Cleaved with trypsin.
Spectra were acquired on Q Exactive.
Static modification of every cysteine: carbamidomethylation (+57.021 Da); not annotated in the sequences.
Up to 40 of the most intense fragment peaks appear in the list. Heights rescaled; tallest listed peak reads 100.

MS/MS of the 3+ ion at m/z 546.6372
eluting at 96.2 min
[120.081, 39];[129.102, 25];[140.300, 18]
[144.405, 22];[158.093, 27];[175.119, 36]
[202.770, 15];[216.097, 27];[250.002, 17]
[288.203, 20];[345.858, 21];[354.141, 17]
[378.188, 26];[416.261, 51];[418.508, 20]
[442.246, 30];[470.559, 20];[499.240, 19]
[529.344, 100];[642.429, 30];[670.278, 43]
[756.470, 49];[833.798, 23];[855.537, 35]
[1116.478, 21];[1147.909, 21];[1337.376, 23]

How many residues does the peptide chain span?
14 residues long.

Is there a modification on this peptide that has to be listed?
No.

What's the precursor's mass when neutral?
Using (m/z − 1.00728) × 3, the mass is 1636.890 Da.

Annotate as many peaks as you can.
{"y1 +R": 175.119, "y2 +L": 288.203, "y3 +Q": 416.261, "y4 +L": 529.344, "y5 +L": 642.429, "y6 +N": 756.470, "y7 +V": 855.537, "b2 +SQ": 216.097, "b6": 670.278, "y1-NH3": 158.093, "internal-SEH": 354.141}

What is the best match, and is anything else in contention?
SQSEHTIVNLLQLR
Assignment confidence: 0.99
Alternative assignments: n/a

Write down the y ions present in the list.
y1, y2, y3, y4, y5, y6 and y7.

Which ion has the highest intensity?
The ion y4 accounts for m/z 529.344: the last 4 residues (LQLR), charge 1+.

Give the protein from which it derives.
GCN1 activator of EIF2AK4 (GCN1, A0A671VNW3), residues 2595 to 2608.